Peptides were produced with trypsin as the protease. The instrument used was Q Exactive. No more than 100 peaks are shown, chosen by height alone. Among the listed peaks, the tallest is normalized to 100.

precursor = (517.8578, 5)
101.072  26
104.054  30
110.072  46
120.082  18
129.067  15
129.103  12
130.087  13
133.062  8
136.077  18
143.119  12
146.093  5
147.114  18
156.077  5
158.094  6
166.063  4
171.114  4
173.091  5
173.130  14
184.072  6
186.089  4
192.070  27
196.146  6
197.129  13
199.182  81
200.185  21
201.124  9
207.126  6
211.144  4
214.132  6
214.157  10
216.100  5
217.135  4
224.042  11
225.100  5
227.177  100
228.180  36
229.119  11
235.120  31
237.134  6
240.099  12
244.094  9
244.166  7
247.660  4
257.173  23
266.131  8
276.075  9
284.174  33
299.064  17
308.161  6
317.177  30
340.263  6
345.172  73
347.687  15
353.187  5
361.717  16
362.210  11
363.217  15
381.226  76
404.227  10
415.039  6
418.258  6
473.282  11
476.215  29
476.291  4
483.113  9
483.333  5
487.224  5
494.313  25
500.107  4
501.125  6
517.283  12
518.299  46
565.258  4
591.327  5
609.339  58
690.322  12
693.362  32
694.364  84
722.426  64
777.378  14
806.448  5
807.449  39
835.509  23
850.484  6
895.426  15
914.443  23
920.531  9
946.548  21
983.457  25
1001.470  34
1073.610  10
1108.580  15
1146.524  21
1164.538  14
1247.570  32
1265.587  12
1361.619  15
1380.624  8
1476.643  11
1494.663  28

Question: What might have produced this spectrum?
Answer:
1) RGMMTTVHSYTNDQQILDLPHK (confident)

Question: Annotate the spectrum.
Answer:
- 101.07: immonium Q
- 104.05: immonium M
- 110.07: immonium H
- 129.10: y1-H2O
- 130.09: y1-NH3
- 136.08: immonium Y
- 147.11: y1
- 173.09: b3++
- 173.13: TV-CO internal
- 199.18: IL-CO internal
- 200.19: IL-CO internal isotope
- 201.12: TV internal
- 207.13: PH-CO internal
- 211.14: LP internal
- 214.13: b2
- 216.10: TN internal
- 225.10: HS internal
- 227.18: IL internal
- 228.18: IL internal isotope
- 229.12: LD internal
- 235.12: PH internal
- 237.13: VH internal
- 244.09: DQ internal
- 247.66: y4++
- 284.17: y2
- 317.18: a3
- 345.17: b3
- 361.72: y6++
- 363.22: y3-H2O
- 381.23: y3
- 418.26: y7++
- 473.28: y8-H2O++
- 476.22: b4
- 494.31: y4
- 591.33: y5-H2O
- 609.34: y5
- 690.32: b12++
- 722.43: y6
- 777.38: b7
- 835.51: y7
- 914.44: b8
- 946.55: y8-NH3
- 983.46: b9-H2O
- 1001.47: b9
- 1073.61: y9-H2O
- 1146.52: b10-H2O
- 1164.54: b10
- 1247.57: b11-H2O
- 1265.59: b11
- 1361.62: b12-H2O
- 1476.64: b13-H2O
- 1494.66: b13

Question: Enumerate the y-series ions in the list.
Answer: y1, y2, y3, y4, y5, y6 and y7.

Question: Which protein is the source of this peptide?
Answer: Glyceraldehyde-3-phosphate dehydrogenase 1 (gapA, P09124), residues 172 to 193.

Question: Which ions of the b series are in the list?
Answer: b2, b3, b4, b7, b8, b9, b10, b11, b12 and b13.